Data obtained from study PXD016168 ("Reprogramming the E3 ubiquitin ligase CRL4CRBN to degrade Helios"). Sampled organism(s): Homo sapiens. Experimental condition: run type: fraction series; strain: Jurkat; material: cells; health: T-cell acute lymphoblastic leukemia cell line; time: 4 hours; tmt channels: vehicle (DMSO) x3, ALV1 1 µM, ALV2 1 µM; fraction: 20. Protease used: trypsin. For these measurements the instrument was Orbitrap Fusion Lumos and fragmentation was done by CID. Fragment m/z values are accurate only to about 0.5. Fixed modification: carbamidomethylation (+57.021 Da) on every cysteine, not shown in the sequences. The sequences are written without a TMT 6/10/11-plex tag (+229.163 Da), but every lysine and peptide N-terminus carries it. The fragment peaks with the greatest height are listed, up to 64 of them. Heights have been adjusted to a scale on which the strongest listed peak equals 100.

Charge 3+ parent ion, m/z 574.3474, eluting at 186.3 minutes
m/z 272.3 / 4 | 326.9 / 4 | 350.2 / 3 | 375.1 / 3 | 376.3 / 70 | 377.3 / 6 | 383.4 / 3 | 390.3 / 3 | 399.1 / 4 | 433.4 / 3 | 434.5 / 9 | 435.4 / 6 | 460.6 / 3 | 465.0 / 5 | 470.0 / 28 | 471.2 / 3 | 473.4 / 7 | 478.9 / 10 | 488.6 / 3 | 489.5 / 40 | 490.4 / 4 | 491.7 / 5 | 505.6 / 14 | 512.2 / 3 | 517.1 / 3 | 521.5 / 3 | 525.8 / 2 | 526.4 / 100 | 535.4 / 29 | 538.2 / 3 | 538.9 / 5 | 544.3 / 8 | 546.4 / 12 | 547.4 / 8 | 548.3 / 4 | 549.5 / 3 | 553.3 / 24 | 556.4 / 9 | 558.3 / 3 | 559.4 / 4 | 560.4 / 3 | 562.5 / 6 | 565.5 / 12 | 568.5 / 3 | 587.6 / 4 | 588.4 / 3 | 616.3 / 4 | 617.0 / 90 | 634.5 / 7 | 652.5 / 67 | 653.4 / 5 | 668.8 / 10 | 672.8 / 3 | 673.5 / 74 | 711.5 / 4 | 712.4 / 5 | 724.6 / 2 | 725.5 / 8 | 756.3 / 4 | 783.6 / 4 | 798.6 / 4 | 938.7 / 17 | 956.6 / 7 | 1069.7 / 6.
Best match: SNIPDLSIYLK
Probability correct: 99%
PTMs: only the fixed ones
Theoretical neutral mass: 1720.0177 Da
Precursor error: +1.6 ppm
Matched intensity: 70%
Bond coverage: 5 of 10
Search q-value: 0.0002
From protein: E3 ubiquitin-protein ligase CBL-B (CBLB, Q13191)
Residues: 755-765
Organism: Homo sapiens
Measured neutral mass: 1720.020 Da
Residues the ladder does not order: S1-I3, P4-S7
Peak assignments: 376.3 = y1; 377.3 = y1 13C; 470.0 = b7-18(2+); 478.9 = b7(2+); 489.5 = y2; 490.4 = y2 13C; 526.4 = b8-18(2+) or b3-18; 535.4 = b8(2+); 544.3 = b3; 617.0 = b9(2+); 634.5 = y3-18; 652.5 = y3; 653.4 = y3 13C; 673.5 = b10(2+); 938.7 = b7-18; 956.6 = b7; 1069.7 = b8